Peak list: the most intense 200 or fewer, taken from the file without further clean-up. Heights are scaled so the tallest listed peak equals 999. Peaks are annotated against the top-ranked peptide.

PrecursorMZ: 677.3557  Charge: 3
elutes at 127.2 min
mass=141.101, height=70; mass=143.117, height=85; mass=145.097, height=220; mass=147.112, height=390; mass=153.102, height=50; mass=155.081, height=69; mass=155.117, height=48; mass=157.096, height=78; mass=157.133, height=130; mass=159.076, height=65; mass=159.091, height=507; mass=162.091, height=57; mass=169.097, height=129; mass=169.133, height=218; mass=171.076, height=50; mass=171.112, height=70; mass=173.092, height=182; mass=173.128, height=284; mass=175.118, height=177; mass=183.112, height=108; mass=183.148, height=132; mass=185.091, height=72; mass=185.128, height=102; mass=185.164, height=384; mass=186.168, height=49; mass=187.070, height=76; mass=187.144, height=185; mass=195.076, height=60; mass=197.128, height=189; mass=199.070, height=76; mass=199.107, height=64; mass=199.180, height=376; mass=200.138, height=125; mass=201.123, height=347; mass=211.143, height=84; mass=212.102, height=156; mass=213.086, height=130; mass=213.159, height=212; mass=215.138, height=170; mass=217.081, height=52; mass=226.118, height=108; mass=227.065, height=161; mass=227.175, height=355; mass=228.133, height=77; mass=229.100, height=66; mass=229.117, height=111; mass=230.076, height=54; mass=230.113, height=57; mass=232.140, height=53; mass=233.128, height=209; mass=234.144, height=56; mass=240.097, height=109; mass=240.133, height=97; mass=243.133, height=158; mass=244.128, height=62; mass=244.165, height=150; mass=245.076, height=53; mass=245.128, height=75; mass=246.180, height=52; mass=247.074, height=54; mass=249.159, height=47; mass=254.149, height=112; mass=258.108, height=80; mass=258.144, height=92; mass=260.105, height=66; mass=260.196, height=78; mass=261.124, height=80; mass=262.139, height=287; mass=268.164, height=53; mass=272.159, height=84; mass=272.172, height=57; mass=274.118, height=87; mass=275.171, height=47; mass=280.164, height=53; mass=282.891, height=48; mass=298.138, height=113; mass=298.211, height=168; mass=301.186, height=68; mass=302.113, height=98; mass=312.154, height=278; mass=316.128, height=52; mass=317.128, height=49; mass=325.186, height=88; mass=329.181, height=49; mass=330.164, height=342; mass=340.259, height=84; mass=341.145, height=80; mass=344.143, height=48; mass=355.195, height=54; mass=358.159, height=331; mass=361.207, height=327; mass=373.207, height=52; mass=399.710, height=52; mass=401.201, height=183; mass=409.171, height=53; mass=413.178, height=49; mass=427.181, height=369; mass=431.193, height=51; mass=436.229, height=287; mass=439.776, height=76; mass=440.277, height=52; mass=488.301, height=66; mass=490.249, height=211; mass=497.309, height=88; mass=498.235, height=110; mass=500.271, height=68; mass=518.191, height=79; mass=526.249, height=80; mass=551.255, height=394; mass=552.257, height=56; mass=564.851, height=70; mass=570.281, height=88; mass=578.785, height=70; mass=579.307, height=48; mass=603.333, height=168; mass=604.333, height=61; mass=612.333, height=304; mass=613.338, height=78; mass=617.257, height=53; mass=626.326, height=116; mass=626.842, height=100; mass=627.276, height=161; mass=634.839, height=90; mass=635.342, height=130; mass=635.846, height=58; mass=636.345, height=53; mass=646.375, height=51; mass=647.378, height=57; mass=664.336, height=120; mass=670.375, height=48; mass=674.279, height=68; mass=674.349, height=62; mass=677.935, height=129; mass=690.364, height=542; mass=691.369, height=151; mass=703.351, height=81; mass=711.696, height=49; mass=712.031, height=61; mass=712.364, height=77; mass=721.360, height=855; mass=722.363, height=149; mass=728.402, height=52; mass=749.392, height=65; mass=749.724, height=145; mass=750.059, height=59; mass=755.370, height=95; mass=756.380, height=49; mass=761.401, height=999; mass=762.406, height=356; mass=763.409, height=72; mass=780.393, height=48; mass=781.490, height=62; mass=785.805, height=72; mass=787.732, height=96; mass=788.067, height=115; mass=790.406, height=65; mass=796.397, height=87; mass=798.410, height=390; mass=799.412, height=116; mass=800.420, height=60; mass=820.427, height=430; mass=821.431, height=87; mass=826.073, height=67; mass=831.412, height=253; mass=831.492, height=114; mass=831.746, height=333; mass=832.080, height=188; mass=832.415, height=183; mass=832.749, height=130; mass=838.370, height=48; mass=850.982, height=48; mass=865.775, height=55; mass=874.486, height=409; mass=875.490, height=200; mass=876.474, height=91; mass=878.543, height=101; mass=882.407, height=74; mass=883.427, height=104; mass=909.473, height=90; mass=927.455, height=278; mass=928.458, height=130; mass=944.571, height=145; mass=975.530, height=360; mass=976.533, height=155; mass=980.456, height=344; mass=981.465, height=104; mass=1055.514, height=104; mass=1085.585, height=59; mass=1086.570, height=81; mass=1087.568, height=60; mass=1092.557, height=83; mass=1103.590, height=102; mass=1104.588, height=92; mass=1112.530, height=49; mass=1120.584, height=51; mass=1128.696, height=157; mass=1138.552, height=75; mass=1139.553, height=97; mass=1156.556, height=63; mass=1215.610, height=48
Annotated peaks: 145.097 a2, 147.112 y1, 155.081 b2-H2O, 159.091 W immonium, 173.092 b2, 244.128 y2-H2O, 249.159 b5++, 254.149 int(LAS-H2O), 262.139 y2, 272.159 int(LAS), 301.186 b3, 312.154 int(PVD), 330.164 int(SLE), 344.143 int(EVD), 361.207 y3, 373.207 int(TLAS), 399.710 b7++, 401.201 int(ASLE), 490.249 y4, 497.309 b5, 498.235 int(PVDW), 578.785 b10++, 603.333 y5, 604.333 y5 M+1, 612.333 b6, 613.338 b6 M+1, 626.326 b11-H2O++, 627.276 int(PVDWE), 690.364 y6, 691.369 y6 M+1, 761.401 y7, 762.406 y7 M+1, 763.409 y7 M+2, 798.410 b7, 799.412 b7 M+1, 800.420 b7 M+2, 874.486 y8, 875.490 y8 M+1, 927.455 b8, 928.458 b8 M+1, 975.530 y9, 976.533 y9 M+1, 1055.514 b9, 1085.585 y10-H2O, 1086.570 y10-NH3, 1087.568 y10-NH3 M+1, 1103.590 y10, 1104.588 y10 M+1, 1138.552 b10-H2O, 1139.553 b10-H2O M+1, 1156.556 b10, 1215.610 y11-NH3
Assignment: TAKPVDWEQTLASLEVDK
Confidence: 99%
PTMs: none; Share of listed intensity explained: 36%; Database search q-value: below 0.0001; Protein match: Deoxyribodipyrimidine photo-lyase (cpdp, A0A671ULS9); Position in protein: 285-302; Protein's organism: Sparus aurata; Observed mass: 2029.045 Da; Order not shown by the fragments: T1-A2, P4-V5

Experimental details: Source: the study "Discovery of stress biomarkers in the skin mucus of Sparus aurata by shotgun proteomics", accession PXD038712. The sample material stems from Sparus aurata. Sample details: material: skin mucus; treatment: hypoxia. Protease used: trypsin. MS instrument: Q Exactive.